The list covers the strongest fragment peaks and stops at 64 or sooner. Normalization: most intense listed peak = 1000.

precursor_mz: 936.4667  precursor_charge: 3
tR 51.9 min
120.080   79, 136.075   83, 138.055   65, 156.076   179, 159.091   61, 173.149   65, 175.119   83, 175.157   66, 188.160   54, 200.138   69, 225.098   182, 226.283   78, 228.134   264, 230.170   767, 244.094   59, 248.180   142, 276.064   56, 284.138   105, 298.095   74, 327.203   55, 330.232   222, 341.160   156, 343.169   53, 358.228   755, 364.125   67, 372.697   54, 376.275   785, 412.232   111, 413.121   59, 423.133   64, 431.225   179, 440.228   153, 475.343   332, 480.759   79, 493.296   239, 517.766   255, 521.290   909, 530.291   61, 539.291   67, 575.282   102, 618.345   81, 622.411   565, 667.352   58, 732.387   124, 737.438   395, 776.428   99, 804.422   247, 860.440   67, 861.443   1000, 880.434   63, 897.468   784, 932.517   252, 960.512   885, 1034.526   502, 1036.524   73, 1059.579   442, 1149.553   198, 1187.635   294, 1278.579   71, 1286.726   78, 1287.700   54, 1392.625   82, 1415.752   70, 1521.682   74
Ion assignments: y1 +K[TMT6plex] 376.275, y2 +V 475.343, y3 +F 622.411, y4 +D 737.438, y5 +C[Carbamidomethyl] 897.468, y6 +H 1034.526, y6^2+ 517.766, y7 +N[Deamidated] 1149.553, y7^2+ 575.282, y10 +ENE 1521.682, b1 +[TMT6plex]-Q 358.228, b2 +Y 521.290, b3 +P 618.345, b4 +W 804.422, b5 +G 861.443, b6 +V 960.512, b7 +V 1059.579, b8 +Q 1187.635, b10 +VE 1415.752, y5-NH3 880.434, y5-H2O^2+ 440.228, a1 330.232, a2 493.296, a4 776.428, a6 932.517, internal VQ-CO 200.138, internal VQ 228.134, internal EN 244.094, internal C[Carbamidomethyl]D 276.064, internal PW 284.138, internal HC[Carbamidomethyl] 298.095, internal VVQ 327.203, internal PWG 341.160, internal N[Deamidated]HC[Carbamidomethyl] 413.121, internal C[Carbamidomethyl]DF 423.133, internal PWGVVQ 667.352, imm(F) 120.080, imm(Y) 136.075, imm(W) 159.091, cleaved tag 230.170
Likeliest peptide: [TMT6plex]-QYPWGVVQVENEN[Deamidated]HC[Carbamidomethyl]DFVK[TMT6plex]
ID confidence: 0.99
Could also be: -
Matched intensity: 85% | Cleavages seen: 17 of 18 | Measured neutral mass: 2806.378 Da | Order not fixed by the main ion series: N11-E12

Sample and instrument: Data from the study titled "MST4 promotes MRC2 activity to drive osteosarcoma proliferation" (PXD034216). Material from Homo sapiens was analysed. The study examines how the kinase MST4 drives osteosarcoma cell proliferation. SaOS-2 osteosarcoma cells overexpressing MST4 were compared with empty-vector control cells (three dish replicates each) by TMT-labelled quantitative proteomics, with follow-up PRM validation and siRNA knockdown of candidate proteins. Sample conditions: strain: SaOS-2; material: osteosarcoma cells; tmt mix: MST4 overexpression and empty vector control, three replicates each. Protein digestion was performed with trypsin. Run on Orbitrap Fusion, fragmented with HCD.